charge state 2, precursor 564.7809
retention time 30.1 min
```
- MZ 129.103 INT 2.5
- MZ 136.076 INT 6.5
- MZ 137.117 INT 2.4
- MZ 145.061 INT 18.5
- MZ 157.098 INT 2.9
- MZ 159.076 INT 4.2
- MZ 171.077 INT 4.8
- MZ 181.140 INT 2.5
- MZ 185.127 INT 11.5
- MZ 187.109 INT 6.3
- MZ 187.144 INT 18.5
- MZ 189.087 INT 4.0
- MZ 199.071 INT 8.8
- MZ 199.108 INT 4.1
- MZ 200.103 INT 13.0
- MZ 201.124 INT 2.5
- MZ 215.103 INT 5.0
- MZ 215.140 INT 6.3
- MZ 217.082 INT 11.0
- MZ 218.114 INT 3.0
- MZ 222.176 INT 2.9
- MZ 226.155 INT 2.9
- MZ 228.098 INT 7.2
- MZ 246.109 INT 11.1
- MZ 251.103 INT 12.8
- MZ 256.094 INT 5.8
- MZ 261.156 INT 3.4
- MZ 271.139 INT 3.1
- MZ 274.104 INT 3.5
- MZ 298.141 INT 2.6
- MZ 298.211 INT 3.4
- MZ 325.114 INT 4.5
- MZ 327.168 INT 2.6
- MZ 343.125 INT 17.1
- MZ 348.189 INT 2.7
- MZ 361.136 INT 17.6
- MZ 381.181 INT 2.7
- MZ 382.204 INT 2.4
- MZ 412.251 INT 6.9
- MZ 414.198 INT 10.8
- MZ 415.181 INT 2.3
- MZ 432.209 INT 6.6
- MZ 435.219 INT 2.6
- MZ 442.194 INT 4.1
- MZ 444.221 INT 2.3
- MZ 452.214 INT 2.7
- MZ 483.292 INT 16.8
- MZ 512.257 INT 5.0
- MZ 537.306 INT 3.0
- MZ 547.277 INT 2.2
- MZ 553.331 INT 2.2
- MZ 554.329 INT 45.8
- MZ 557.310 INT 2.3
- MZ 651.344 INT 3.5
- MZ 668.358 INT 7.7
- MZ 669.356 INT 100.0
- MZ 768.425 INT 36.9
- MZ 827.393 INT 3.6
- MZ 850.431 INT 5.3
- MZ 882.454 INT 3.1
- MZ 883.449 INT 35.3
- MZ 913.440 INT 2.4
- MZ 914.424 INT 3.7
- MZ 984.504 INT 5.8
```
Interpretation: SGTDVDAANLR[Label:13C(6)15N(4)]
ID confidence: confident, 99%
Mods: a heavy SILAC label on R11; Monoisotopic mass: 1127.5446 Da; Explained intensity: 70%; Bonds covered: 9 of 10; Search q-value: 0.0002; Source protein: Caspase-3 (CASP3, P42574); Location: 65-75; Organism: Homo sapiens; Observed mass: 1127.547 Da; Order not fixed by the main ion series: S1-G2
Ion assignments: 185.127 -> y1, 298.211 -> y2, 412.251 -> y3, 483.292 -> y4, 554.329 -> y5, 669.356 -> y6, 768.425 -> y7, 883.449 -> y8, 984.504 -> y9, 145.061 -> b2, 246.109 -> b3, 361.136 -> b4, 537.306 -> y5-NH3, 651.344 -> y6-H2O, 512.257 -> y10-H2O++, 228.098 -> b3-H2O, 343.125 -> b4-H2O, 442.194 -> b5-H2O, 218.114 -> a3, 159.076 -> int(GT), 187.109 -> int(DV-CO), 189.087 -> int(TD-CO), 199.071 -> int(TD-H2O), 215.103 -> int(DV), 217.082 -> int(TD), 256.094 -> int(GTD-H2O), 274.104 -> int(GTD)

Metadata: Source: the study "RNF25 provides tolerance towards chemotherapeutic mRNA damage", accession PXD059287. Organism of origin: Homo sapiens. Peptides were generated by digestion with trypsin. Instrument: Q Exactive Plus; fragmentation: HCD.